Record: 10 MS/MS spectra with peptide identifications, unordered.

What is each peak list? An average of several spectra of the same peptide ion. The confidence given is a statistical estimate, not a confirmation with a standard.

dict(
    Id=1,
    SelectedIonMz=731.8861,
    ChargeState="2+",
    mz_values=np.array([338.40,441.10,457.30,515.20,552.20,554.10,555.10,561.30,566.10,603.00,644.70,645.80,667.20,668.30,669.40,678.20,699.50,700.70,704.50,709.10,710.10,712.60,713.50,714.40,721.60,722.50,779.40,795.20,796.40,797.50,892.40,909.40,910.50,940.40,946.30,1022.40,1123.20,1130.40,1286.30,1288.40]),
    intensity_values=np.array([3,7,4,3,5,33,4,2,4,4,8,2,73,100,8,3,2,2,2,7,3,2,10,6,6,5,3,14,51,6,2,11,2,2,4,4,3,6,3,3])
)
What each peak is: 457.30 (y4), 668.30 (y6), 796.40 (y7), 909.40 (y8), 1022.40 (y9), 561.30 (y10^2), 441.10 (b4), 554.10 (b5), 667.20 (b6), 795.20 (b7), 1288.40 (b12), 779.40 (y7-NH3), 555.10 (b5 13C), 669.40 (y6 13C), 797.50 (y7 13C), 910.50 (y8 13C)
Proposed peptide: Q(-17.03)TEVLLQPNPNAR (0.99)
Modified residues: cyclisation to pyroglutamate on Q1 | Elemental formula: C63H103N19O21 | From protein: Endophilin-B1 (Sh3glb1, Q6AYE2) | Location: 62-74 | Order not shown by the fragments: Q1-E3, P8-N9, P10-A12

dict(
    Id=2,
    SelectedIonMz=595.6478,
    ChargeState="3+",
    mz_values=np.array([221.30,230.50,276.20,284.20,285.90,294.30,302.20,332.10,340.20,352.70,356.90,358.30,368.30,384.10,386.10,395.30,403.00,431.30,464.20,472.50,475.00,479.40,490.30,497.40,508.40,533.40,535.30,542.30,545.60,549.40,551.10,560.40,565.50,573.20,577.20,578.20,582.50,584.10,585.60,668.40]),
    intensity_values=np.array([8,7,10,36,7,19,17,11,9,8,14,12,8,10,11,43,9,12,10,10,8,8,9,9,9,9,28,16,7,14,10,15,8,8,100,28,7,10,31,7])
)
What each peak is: 294.30 (y2), 490.30 (y4), 577.20 (y5), 508.40 (y11^2), 565.50 (y13^2), 384.10 (b5), 542.30 (b7), 276.20 (y2-H2O), 578.20 (y5 13C)
Proposed peptide: VLGGGGTGGGGGLGGPGSVPFK (0.90)
Modified residues: none | Elemental formula: C78H125N23O25 | Order not shown by the fragments: V1-G5, G6-T7, G12-G17, V19-P20, F21-K22

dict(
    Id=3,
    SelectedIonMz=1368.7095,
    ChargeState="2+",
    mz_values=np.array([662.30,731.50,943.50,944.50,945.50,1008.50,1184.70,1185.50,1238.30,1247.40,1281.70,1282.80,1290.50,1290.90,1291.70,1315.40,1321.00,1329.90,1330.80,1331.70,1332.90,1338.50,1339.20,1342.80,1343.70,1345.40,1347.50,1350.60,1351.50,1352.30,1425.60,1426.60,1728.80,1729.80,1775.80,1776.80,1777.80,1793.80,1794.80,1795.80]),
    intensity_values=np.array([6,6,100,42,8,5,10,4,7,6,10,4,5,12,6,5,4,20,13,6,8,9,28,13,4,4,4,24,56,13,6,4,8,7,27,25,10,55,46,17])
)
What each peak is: 1008.50 (y9), 1793.80 (y15), 1247.40 (y22^2), 731.50 (b7), 943.50 (b9), 1184.70 (b11), 1728.80 (b15), 1281.70 (b23^2), 1775.80 (y15-H2O), 1238.30 (y22-H2O^2), 944.50 (b9 13C), 1185.50 (b11 13C), 1729.80 (b15 13C), 1776.80 (y15-H2O 13C), 1794.80 (y15 13C)
Proposed peptide: SRPGVPHPDIQFHFLPSQVIDHGR (0.90)
Modified residues: none | Elemental formula: C124H186N38O33 | From protein: Choline dehydrogenase, mitochondrial (Chdh, Q6UPE0) | Location: 394-417 | Order not shown by the fragments: S1-R2, P3-H7, P8-D9, I10-Q11, F12-L15, P16-G23

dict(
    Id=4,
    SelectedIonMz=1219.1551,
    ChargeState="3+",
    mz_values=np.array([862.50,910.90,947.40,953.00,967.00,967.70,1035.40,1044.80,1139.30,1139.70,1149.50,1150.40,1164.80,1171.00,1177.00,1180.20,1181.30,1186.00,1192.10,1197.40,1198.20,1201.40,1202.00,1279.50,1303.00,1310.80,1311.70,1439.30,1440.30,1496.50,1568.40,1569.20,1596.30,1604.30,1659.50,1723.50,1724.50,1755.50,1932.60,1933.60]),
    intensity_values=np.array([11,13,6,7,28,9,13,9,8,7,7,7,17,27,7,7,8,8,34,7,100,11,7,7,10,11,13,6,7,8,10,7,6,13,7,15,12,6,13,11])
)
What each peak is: 1035.40 (y8), 1150.40 (y9), 1279.50 (y10), 1723.50 (y14), 862.50 (y14^2), 947.40 (y16^2), 1044.80 (y18^2), 1303.00 (y22^2), 1604.30 (y27^2), 1139.30 (y29^3), 1181.30 (b10), 1439.30 (b12), 1568.40 (b13), 1932.60 (b17), 967.00 (b17^2), 1310.80 (b23^2), 1440.30 (b25^2), 1755.50 (b30^2), 1724.50 (y14 13C), 1933.60 (b17 13C)
Proposed peptide: Q(-17.03)EAHSEEEEEEEEGHGLPM(+15.99)SLEDEEEEEKDK (0.99)
Modified residues: cyclisation to pyroglutamate on Q1 and oxidation on M19 | Elemental formula: C147H219N37O70S | Order not shown by the fragments: Q1-E2, A3-H4, S5-E9, G14-H15, G16-L17, P18-L21, E26-D30

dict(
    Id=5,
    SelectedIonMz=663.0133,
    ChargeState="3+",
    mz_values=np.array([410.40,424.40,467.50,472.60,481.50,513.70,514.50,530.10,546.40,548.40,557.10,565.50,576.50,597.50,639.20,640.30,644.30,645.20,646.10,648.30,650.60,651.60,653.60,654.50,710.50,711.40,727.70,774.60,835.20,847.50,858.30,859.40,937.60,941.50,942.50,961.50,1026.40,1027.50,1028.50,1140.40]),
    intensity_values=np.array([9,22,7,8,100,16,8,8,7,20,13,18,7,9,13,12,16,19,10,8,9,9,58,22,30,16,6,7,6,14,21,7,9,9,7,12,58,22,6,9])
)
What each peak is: 858.30 (y8), 1026.40 (y10), 513.70 (y10^2), 1140.40 (y11), 597.50 (b5), 710.50 (b6), 847.50 (b7), 424.40 (b7^2), 961.50 (b8), 481.50 (b8^2), 530.10 (b9^2), 565.50 (b10^2), 835.20 (b15^2), 557.10 (b15^3 or b10-NH3^2), 639.20 (y12^2 or b11^2), 859.40 (y8 13C), 1027.50 (y10 13C)
Proposed peptide: VRVELLHNPAFCSMATAK (0.90)
Modified residues: none | Elemental formula: C87H143N25O24S2 | From protein: Complement C3 (C3, P01026) | Location: 862-879 | Order not shown by the fragments: V1-L5, F11-A15, T16-K18

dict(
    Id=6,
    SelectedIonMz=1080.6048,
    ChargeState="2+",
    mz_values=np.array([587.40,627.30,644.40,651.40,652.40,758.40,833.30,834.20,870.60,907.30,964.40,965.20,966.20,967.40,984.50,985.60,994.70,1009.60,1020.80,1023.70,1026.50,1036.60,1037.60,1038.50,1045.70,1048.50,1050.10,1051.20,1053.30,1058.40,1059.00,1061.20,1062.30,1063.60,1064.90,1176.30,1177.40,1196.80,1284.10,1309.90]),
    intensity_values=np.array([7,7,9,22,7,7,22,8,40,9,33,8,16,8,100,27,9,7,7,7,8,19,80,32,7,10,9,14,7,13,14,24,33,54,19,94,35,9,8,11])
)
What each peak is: 587.40 (y5), 644.40 (y6), 870.60 (y8), 984.50 (y9), 1196.80 (y11), 1309.90 (y12), 651.40 (b6), 964.40 (b9), 627.30 (y6-NH3), 833.30 (b8-H2O), 652.40 (b6 13C), 834.20 (b8-H2O 13C), 985.60 (y9 13C)
Proposed peptide: Q(-17.03)AQLNLSILLVNPEGPTLTR (0.90)
Modified residues: cyclisation to pyroglutamate on Q1 | Elemental formula: C96H162N26O30 | From protein: Fatty acid synthase (Fasn, P12785) | Location: 2208-2227 | Order not shown by the fragments: Q1-L6, S7-I8, L10-V11, P13-E14, P16-R20

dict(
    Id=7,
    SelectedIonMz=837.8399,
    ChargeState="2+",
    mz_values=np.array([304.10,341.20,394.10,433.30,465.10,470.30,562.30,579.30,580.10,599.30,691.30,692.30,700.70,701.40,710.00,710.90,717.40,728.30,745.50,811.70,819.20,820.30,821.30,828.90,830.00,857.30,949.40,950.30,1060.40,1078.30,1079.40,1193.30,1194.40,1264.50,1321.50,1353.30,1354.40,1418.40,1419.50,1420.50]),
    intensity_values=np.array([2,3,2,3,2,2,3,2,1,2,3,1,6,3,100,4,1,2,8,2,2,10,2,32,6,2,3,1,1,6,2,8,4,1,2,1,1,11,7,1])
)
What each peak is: 304.10 (y2), 433.30 (y3), 562.30 (y4), 691.30 (y5), 820.30 (y6), 949.40 (y7), 1078.30 (y8), 1193.30 (y9), 1418.40 (y12), 710.00 (y12^2), 745.50 (y13^2), 700.70 (y12-H2O^2), 828.90 (precursor-H2O^2), 692.30 (y5 13C), 821.30 (y6 13C), 950.30 (y7 13C), 1079.40 (y8 13C), 1194.40 (y9 13C), 1419.50 (y12 13C)
Proposed peptide: QGAPGADEEEEEEER (0.99)
Modified residues: none | Elemental formula: C65H99N19O33 | Order not shown by the fragments: Q1-G2, P4-A6, E14-R15

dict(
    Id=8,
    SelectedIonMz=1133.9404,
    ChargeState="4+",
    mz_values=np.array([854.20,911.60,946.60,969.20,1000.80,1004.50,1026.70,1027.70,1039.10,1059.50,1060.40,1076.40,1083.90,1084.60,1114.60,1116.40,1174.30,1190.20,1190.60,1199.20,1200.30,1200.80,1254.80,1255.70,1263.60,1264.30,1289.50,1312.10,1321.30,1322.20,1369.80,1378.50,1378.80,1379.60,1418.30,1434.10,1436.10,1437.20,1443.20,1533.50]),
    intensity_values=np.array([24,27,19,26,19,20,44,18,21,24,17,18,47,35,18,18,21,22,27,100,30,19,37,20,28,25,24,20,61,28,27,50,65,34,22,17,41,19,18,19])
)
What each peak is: 911.60 (y15^2), 1026.70 (y17^2), 1083.90 (y18^2), 1199.20 (y20^2), 1263.60 (y21^2), 1321.30 (y22^2), 1378.80 (y23^2), 1443.20 (y24^2), 1000.80 (y25^3), 1436.10 (y36^3), 1059.50 (b9), 1174.30 (b10), 1289.50 (b11), 1418.30 (b12), 1533.50 (b13), 1004.50 (b17^2), 1312.10 (y22-H2O^2), 1060.40 (b9 13C)
Proposed peptide: VKLDEDDDEDDEDDEDDEDDDDDDFDEEETEEKVPVKK (0.90)
Modified residues: none | Elemental formula: C181H266N42O94 | From protein: Nucleophosmin (Npm1, P13084) | Location: 156-193 | Order not shown by the fragments: V1-K2, L3-E9, D24-K38

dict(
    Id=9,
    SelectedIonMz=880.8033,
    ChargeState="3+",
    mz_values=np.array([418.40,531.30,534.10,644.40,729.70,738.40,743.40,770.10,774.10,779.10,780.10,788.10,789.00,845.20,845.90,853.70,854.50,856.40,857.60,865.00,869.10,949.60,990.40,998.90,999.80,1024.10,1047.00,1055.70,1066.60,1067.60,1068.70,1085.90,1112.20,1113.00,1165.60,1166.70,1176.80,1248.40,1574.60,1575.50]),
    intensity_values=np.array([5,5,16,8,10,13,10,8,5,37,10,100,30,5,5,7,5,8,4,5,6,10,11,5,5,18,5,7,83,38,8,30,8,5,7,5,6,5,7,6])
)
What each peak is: 531.30 (y5), 644.40 (y6), 743.40 (y7), 856.40 (y8), 1066.60 (y10), 534.10 (y10^2), 1165.60 (y11), 738.40 (b13^2), 1574.60 (b14), 788.10 (b14^2), 949.60 (b17^2), 998.90 (b18^2), 1055.70 (b19^2), 1112.20 (b20^2), 1176.80 (b21^2), 729.70 (b13-NH3^2 or b13-H2O^2), 857.60 (y8 13C), 1067.60 (y10 13C), 1166.70 (y11 13C), 1575.50 (b14 13C)
Proposed peptide: VMDHVSDSFLETNVPLLVLIEAAK (0.90)
Modified residues: none | Elemental formula: C119H194N28O37S | Order not shown by the fragments: V1-N13, P15-L16, A22-K24

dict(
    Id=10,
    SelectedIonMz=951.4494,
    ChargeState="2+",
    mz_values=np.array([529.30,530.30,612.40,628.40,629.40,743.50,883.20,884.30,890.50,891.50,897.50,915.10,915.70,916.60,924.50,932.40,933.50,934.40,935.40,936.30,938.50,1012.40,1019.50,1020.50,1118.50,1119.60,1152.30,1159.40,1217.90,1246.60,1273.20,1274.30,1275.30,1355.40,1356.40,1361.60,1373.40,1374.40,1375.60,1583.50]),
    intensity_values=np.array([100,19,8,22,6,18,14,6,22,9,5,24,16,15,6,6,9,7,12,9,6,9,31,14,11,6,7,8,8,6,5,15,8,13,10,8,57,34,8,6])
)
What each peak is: 529.30 (y5), 628.40 (y6), 743.50 (y7), 890.50 (y8), 1019.50 (y9), 1118.50 (y10), 1361.60 (y12), 883.20 (b7), 1012.40 (b8), 1159.40 (b9), 1274.30 (b10), 1373.40 (b11), 1583.50 (b13), 1355.40 (b11-H2O), 530.30 (y5 13C), 629.40 (y6 13C), 884.30 (b7 13C), 891.50 (y8 13C), 1020.50 (y9 13C), 1119.60 (y10 13C), 1275.30 (b10 13C), 1356.40 (b11-H2O 13C), 1374.40 (b11 13C)
Proposed peptide: YDVYDQVEFDVPIGSR (0.99)
Modified residues: none | Elemental formula: C86H124N20O29 | From protein: NADH dehydrogenase [ubiquinone] iron-sulfur protein 2, mitochondrial (Ndufs2, Q641Y2) | Location: 308-323 | Order not shown by the fragments: Y1-Y4, D5-Q6, P12-I13, G14-R16

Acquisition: The specimen is from Rattus norvegicus. Fragmentation = CID. The fragment scans are low resolution (about ±0.5 m/z).